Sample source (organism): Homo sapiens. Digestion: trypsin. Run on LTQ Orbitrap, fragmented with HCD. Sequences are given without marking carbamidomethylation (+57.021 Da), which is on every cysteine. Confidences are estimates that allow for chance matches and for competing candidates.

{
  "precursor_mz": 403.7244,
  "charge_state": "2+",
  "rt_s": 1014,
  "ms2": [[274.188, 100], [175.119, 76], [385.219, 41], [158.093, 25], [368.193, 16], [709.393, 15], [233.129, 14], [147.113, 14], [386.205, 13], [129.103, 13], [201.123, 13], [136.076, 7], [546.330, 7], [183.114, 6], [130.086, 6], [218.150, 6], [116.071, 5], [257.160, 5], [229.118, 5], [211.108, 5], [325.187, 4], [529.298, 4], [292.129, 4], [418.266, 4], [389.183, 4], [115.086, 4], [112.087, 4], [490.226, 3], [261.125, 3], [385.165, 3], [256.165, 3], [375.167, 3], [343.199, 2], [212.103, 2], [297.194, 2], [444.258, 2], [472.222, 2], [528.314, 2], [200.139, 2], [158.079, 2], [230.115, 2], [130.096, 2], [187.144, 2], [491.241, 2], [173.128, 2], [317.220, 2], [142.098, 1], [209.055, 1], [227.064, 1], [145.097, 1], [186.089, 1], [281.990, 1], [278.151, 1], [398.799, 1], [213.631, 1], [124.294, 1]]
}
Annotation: 129.103 -> y1-H2O | 130.086 -> y1-NH3 | 147.113 -> y1 | 200.139 -> y2-H2O | 201.123 -> y2-NH3 | 218.150 -> y2 | 233.129 -> a2 | 261.125 -> b2 | 317.220 -> y3 | 325.187 -> b3-CH4SO | 389.183 -> b3 | 418.266 -> y4 | 472.222 -> b4-H2O | 490.226 -> b4 | 528.314 -> y5-H2O | 529.298 -> y5-NH3 | 546.330 -> y5
Proposed sequence: M[Oxidation]LQTVAK
How sure: good
PTMs: oxidation on M1
Theoretical neutral mass: 805.4368 Da
Mass error: -3.1 ppm
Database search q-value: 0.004